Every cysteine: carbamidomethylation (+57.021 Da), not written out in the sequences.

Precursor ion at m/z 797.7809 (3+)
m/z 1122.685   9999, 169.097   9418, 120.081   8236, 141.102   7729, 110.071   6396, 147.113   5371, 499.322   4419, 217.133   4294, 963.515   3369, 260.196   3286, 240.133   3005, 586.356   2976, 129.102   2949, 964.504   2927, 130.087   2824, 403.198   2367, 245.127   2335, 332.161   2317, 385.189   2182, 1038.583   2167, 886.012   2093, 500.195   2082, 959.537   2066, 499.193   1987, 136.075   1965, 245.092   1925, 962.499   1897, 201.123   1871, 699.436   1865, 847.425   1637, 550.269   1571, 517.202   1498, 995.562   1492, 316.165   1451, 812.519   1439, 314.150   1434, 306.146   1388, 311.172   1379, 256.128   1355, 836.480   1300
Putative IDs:
* APFSAFVNNLAHPAAAIISPAALK 0.99
PTMs: none; Molecular formula: C112H175N29O29; Bond coverage: 12 of 23; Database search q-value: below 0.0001; Residues whose order the peaks leave open: A1-P2, A5-F6, N8-H12, P13-A16, P20-A22
Peaks accounted for: 147.113 y1 +K, 260.196 y2 +L, 499.322 y5 +PAA, 586.356 y6 +S, 699.436 y7 +I, 812.519 y8 +I, 1122.685 y12, 836.480 y17 2+, 886.012 y18 2+ +V, 1038.583 y21 2+ +SAF, 169.097 b2 +AP, 316.165 b3 +F, 403.198 b4 +S, 129.102 y1-H2O, 130.087 y1-NH3, 385.189 b4-H2O, 141.102 a2, 201.123 internal-IS, 217.133 internal-PF-CO, 240.133 internal-PAA, 245.127 internal-PF, 256.128 internal-SPA, 306.146 internal-FSA, 311.172 internal-PAAA, 314.150 internal-PFS-H2O, 332.161 internal-PFS, 110.071 H immonium, 120.081 F immonium

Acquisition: Digestion of the proteins employed trypsin. Instrument: Q Exactive (fragmentation by HCD).